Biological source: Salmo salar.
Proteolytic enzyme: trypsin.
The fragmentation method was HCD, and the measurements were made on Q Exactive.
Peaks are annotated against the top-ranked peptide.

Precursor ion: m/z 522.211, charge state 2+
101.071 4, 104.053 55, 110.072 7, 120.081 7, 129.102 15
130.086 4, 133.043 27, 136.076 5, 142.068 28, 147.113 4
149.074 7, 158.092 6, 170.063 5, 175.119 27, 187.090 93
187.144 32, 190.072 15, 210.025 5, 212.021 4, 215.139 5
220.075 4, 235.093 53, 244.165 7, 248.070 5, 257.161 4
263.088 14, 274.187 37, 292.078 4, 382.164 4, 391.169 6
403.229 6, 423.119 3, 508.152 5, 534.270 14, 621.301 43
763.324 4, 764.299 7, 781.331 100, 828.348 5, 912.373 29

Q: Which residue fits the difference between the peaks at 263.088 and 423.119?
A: Taking the difference yields 160.031, in agreement with cysteine (C) with carbamidomethylation, residue mass 160.031.

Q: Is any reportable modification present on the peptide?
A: Yes. To report: carbamidomethylation on C3.

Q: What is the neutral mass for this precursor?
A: 1042.407 Da, from (m/z − 1.00728) × 2.

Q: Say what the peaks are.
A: 175.119 y1 +R, 274.187 y2 +V, 403.229 y3 +E, 534.270 y4 +M, 621.301 y5 +S, 781.331 y6 +C[+57.0215], 391.169 y6(2+), 912.373 y7 +M, 263.088 b2 +MM, 423.119 b3 +C[+57.0215], 158.092 y1-17, 257.161 y2-17, 763.324 y6-18, 764.299 y6-17, 382.164 y6-18(2+), 235.093 a2, 220.075 int(C[+57.0215]S-28), 248.070 int(C[+57.0215]S), 292.078 int(MC[+57.0215]), 508.152 int(C[+57.0215]SME), 104.053 M immonium, 133.043 C(cam) immonium

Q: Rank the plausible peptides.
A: MMC[+57.0215]SMEVR, 99%

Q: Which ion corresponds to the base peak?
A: The identity of the m/z 781.331 peak is y6: the last 6 residues (CSMEVR), charge 1+.

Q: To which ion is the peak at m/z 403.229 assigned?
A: m/z 403.229 is assigned as y3, that is, the last 3 residues (EVR), charge 1+.

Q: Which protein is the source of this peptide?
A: Cathelicidin antimicrobial peptide (CATH-2, Q49TU5), residues 104 to 111; it is shared, with other genes numbering 1.

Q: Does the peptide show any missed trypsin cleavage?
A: Zero.